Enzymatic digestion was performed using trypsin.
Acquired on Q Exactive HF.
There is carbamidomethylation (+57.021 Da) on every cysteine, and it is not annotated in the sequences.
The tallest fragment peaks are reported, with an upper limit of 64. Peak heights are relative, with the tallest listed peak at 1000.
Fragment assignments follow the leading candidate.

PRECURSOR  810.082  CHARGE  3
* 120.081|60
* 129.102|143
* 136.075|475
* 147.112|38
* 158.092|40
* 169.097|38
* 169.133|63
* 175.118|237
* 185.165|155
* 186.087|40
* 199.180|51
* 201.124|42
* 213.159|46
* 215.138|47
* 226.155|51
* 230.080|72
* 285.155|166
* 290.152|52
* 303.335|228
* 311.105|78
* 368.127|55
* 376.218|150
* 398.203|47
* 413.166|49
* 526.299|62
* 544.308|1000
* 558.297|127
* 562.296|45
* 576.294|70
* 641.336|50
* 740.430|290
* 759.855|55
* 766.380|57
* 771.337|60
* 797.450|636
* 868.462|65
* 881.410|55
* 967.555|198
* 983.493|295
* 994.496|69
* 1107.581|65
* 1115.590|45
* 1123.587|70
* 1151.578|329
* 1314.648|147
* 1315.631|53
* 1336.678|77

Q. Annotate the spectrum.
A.
m/z 147.112: y1
m/z 376.218: y3
m/z 544.308: y5
m/z 740.430: y7
m/z 797.450: y8
m/z 967.555: y10
m/z 213.159: b2
m/z 641.336: b6
m/z 868.462: b9
m/z 983.493: b10
m/z 1151.578: b12
m/z 576.294: b12++
m/z 1314.648: b13
m/z 759.855: b15++
m/z 129.102: y1-H2O
m/z 526.299: y5-H2O
m/z 185.165: a2
m/z 1123.587: a12
m/z 169.097: internal PA
m/z 311.105: internal YM[Oxidation]
m/z 368.127: internal YM[Oxidation]G
m/z 398.203: internal PATQ
m/z 136.075: Imm-Y

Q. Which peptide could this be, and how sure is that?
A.
- LVGYAHAGVDPAYM[Oxidation]GIGPVPATQK, probability 99%

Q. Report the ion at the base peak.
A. m/z 544.308 is identified as y5, representing the last 5 residues (PATQK), charge 1+.

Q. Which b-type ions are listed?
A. b2, b6, b9, b10, b12, b13 and b15.

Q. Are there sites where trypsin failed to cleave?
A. The peptide contains none.